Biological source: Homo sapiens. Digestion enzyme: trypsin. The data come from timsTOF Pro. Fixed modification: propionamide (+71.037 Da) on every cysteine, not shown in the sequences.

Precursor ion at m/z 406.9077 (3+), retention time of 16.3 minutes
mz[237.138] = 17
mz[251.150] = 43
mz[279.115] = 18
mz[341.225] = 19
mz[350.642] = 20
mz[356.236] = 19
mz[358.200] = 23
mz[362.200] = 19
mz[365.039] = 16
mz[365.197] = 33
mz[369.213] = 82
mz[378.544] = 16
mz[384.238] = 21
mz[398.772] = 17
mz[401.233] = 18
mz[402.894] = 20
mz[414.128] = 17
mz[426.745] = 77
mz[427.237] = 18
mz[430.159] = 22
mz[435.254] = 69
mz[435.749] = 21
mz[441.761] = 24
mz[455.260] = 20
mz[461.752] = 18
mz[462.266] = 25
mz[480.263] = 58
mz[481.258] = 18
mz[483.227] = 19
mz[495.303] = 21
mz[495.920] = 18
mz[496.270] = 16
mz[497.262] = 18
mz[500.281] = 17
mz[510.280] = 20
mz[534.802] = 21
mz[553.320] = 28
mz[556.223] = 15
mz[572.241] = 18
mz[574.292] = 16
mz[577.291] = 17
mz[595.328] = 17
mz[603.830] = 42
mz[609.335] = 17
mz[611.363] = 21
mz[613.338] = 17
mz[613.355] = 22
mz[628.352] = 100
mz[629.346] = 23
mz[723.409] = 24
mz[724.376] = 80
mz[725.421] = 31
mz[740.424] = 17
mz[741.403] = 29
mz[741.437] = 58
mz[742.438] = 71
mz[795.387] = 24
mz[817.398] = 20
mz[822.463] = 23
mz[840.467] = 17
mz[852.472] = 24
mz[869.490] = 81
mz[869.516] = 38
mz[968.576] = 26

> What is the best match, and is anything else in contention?
LHVQLNRPNK (0.98)

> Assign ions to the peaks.
251.150,b2+
369.213,y9+++
384.238,internal LNR
401.233,precursor-NH3+++
426.745,y7-NH3++
435.254,y7++
455.260,internal VQLN
553.320,y9++
628.352,y5+
741.437,y6+
852.472,y7-NH3+
869.490,y7+
968.576,y8+